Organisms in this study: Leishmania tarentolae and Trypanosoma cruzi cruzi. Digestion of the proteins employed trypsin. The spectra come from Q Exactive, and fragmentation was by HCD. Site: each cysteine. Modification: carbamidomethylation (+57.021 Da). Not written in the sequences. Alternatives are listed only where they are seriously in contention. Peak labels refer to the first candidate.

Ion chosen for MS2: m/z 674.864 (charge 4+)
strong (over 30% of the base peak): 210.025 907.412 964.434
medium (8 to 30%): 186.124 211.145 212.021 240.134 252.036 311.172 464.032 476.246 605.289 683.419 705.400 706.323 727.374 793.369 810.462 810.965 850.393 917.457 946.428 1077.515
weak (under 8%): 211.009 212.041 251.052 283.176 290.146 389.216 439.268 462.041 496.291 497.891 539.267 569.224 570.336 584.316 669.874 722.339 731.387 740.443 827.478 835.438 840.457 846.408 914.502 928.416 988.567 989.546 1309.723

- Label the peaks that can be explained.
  [(290.15, "y2+"), (389.22, "y3+"), (476.25, "y4+"), (605.29, "y5+"), (793.37, "y7+"), (850.39, "y8+"), (907.41, "y9+"), (964.43, "y10+"), (1077.52, "y11+"), (539.27, "y11++"), (570.34, "b5+"), (683.42, "b6+"), (740.44, "b7+"), (827.48, "b8+"), (914.50, "b9+"), (669.87, "b14++"), (705.40, "b15++"), (810.46, "b17++"), (946.43, "y10-H2O+"), (186.12, "internal-GK"), (211.15, "internal-PI"), (240.13, "internal-PAA"), (283.18, "internal-GKP"), (311.17, "internal-PAAA"), (810.97, "b17++ M+1")]

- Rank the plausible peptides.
  QRLTALGSSGKPAAAPIIGGGSTESVDR (high)

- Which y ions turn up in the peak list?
  y2, y3, y4, y5, y7, y8, y9, y10 and y11.

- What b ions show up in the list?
  b5, b6, b7, b8, b9, b14, b15 and b17.

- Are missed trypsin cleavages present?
  The count is 1, after R2.

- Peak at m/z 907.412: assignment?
  At m/z 907.412: y9+, corresponding to the last 9 residues (GGSTESVDR), charge 1+.